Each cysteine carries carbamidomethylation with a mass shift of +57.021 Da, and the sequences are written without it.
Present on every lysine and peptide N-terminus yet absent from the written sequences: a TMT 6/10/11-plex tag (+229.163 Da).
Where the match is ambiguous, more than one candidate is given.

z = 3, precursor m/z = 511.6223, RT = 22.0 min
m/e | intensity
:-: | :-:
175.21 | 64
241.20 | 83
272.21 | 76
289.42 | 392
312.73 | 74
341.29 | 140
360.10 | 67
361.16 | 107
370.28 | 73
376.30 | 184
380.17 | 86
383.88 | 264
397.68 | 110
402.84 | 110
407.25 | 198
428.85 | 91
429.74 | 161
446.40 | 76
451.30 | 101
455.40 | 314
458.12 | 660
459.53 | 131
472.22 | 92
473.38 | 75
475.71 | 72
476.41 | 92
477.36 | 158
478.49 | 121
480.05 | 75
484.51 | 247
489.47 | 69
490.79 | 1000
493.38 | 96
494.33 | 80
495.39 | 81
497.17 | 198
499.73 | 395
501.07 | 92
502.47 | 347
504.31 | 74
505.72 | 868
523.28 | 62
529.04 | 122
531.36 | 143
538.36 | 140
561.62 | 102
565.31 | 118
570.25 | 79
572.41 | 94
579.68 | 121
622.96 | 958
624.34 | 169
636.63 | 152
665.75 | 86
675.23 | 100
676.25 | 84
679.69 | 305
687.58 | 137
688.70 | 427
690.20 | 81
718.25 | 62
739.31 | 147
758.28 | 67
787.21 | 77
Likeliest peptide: GHVTGIDM(+15.99)TK
Reliability: confident, 99%
Modifications: oxidation on M8
Calculated mass: 1531.8434 Da
Precursor error: +1.1 ppm
Backbone bonds with an ion: 5 of 9
Protein's organism: Homo sapiens
Measured neutral mass: 1531.845 Da
Order taken from the database: G1-V3, T4-G5, D7-M8
Labelled peaks: {"b_5++": 341.29, "y_4++": 370.28, "y_1+": 376.30, "b_6++": 397.68, "y_6++ or b_7++": 455.40, "y_2+": 477.36, "a_3+": 495.39, "b_3+": 523.28, "b_8++": 529.04, "b_9-H2O++": 570.25, "y_3+ or b_4+": 624.34, "y_4+": 739.31}

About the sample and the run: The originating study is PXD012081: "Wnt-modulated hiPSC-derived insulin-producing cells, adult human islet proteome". Biological source: Homo sapiens. Sample details: run type: fraction series; material: hiPSC-derived pancreatic endocrine cells and adult pancreatic islets (mixed in TMT pool); extract: basic pH reversed-phase peptide fraction. Digestion protease: trypsin. Fragment spectra were generated by CID and measured on Orbitrap Fusion. Fragment tolerance: 0.5 m/z.